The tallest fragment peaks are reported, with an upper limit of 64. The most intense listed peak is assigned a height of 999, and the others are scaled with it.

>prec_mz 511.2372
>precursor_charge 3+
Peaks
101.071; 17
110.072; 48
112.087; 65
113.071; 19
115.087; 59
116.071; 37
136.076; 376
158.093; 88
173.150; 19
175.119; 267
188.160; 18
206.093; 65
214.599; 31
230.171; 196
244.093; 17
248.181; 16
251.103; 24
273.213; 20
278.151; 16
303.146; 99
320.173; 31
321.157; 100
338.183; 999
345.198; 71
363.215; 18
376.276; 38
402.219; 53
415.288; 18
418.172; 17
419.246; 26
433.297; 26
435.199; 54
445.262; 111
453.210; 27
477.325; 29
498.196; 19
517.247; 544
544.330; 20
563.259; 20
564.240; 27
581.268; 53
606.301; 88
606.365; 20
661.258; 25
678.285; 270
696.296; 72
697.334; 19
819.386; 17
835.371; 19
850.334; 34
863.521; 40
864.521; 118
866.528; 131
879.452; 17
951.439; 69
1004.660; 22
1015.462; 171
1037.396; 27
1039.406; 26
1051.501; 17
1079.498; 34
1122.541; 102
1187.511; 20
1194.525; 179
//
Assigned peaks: 175.119 y1 +R | 338.183 y2 +Y | 453.210 y3 +D | 581.268 y4 +Q | 696.296 y5 +D | 1015.462 y7 +YR | 1187.511 y9 +GD | 345.198 b1 +(tmt)-D | 402.219 b2 +G | 517.247 b3 +D | 951.439 b6 +YRD | 1079.498 b7 +Q | 1194.525 b8 +D | 158.093 y1-NH3 | 320.173 y2-H2O | 321.157 y2-NH3 | 435.199 y3-H2O | 563.259 y4-H2O | 564.240 y4-NH3 | 678.285 y5-H2O | 835.371 y6-NH3 | 819.386 b5-NH3 | 1051.501 a7 | 244.093 int(DQ) | 101.071 Imm-Q | 112.087 Imm-R-NH3 | 136.076 Imm-Y | 230.171 intact tag
Peptide call: (tmt)-DGDYRDQDYR, very high
Modifications: a TMT 6/10/11-plex tag on the N-terminus | Molecular formula: C61[13C]4H95N18[15N]O24 | Precursor mass error: -0.3 ppm | Matched intensity: 73% | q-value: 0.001 | Source protein: RNA-binding protein 10 (RBM10, P98175) | Protein's organism: Homo sapiens | Measured neutral mass: 1530.690 Da | Order not fixed by the main ion series: Y4-R5

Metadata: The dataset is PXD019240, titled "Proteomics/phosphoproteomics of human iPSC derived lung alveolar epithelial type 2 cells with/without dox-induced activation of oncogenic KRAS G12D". The sample comes from Homo sapiens. Sample conditions: strain: iPSC line with NKX2-1 GFP and SFTPC tdTomato reporters; material: iPSC-derived alveolar epithelial type 2 cells; genotype: doxycycline-inducible KRAS G12D in AAVS1; extract: whole proteome; tmt mix: doxycycline vs vehicle. Digest: trypsin. Recorded on Q Exactive HF-X. Where isotope peaks gave a fragment's charge, it was converted to its singly charged m/z.